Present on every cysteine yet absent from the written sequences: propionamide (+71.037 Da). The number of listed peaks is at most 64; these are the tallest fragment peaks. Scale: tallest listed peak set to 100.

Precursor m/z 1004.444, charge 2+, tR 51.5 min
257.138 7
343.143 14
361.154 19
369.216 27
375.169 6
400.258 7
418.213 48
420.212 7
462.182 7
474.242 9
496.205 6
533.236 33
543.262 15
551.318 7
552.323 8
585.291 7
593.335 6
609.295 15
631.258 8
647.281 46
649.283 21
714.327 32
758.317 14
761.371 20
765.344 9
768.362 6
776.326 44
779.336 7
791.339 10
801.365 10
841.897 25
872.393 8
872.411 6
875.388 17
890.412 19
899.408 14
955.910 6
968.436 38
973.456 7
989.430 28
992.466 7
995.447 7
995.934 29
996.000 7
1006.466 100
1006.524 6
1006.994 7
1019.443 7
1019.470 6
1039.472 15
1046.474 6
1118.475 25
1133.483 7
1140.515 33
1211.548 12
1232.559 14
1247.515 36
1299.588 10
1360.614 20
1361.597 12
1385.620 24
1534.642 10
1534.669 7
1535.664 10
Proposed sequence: VSCLCLEENVENDPCK
Conf.: 99%
Mods: only the fixed ones
Bonds covered: 11 of 15
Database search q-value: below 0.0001
From protein: Triple functional domain protein (TRIO, O75962)
Protein positions: 2220-2235
Organism: Homo sapiens
Measured neutral mass: 2006.873 Da
Residues the ladder does not order: V1-C3, P14-K16
Interpreted peaks: {"b3-H2O": 343.143, "b3": 361.154, "SCL internal": 375.169, "y3": 418.213, "CLC internal": 462.182, "b4": 474.242, "y4": 533.236, "y5": 647.281, "y6-H2O": 758.317, "b6": 761.371, "y6": 776.326, "b7-H2O": 872.393, "y7": 875.388, "b7": 890.412, "y8": 989.430, "p-H2O++": 995.447, "p-NH3++": 995.934, "b8": 1019.443, "y9": 1118.475, "b9": 1133.483, "b10": 1232.559, "y10": 1247.515, "y11": 1360.614, "b11": 1361.597, "y12": 1534.642}

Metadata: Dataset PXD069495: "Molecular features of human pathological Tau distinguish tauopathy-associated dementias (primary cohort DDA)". Taxon: Homo sapiens. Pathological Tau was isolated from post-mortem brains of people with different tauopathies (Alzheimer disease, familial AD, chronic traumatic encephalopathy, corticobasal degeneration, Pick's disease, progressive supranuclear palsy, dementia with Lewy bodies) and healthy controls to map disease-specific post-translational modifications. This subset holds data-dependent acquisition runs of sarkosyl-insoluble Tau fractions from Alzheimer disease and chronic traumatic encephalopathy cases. Recorded for this sample: material: cerebral cortex; clinical group: chronic traumatic encephalopathy; extract: sarkosyl-insoluble fraction. Cleaved with trypsin. MS/MS acquired on timsTOF Pro.